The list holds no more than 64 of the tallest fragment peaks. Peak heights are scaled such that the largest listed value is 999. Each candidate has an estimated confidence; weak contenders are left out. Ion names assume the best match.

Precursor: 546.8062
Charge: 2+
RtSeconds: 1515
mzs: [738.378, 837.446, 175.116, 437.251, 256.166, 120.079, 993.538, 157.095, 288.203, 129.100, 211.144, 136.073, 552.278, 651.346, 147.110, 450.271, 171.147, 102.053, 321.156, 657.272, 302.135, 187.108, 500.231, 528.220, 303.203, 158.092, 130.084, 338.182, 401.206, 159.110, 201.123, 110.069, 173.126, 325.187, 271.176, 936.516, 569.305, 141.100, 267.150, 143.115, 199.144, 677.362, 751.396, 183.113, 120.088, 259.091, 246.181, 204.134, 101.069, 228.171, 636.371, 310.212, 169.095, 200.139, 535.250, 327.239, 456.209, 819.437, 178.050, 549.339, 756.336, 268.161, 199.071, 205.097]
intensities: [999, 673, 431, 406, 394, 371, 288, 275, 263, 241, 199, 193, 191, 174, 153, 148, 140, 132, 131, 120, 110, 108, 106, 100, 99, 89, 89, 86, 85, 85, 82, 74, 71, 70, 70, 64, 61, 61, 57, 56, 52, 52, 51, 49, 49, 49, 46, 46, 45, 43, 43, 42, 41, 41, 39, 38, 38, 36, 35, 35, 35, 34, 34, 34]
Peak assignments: 129.100 = a2, 136.073 = imm(Y), 157.095 = b2, 158.092 = y1-NH3, 175.116 = y1, 187.108 = int(VS), 199.144 = int(VV), 228.171 = a3, 256.166 = b3, 302.135 = int(SVD), 321.156 = y2-NH3, 338.182 = y2, 401.206 = int(VSVD), 437.251 = y3, 535.250 = y4-NH3, 552.278 = y4, 651.346 = y5, 738.378 = y6, 819.437 = y7-H2O, 837.446 = y7, 936.516 = y8, 993.538 = y9
ID: VGVVSVDVYR 99%
Modified residues: none | Formula: C49H81N13O15 | Error: +0.3 ppm | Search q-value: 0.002 | Precursor neutral mass: 1091.598 Da | Stretches of unproven order: none

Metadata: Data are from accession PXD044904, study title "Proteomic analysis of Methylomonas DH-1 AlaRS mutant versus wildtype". Derived from Methylomonas sp. Experimental condition: strain: DH-1; material: cells; medium: nitrate mineral salts medium with 20% methane. Peptides were generated by digestion with trypsin. Fragmentation was carried out by HCD, with Q Exactive Plus as the instrument.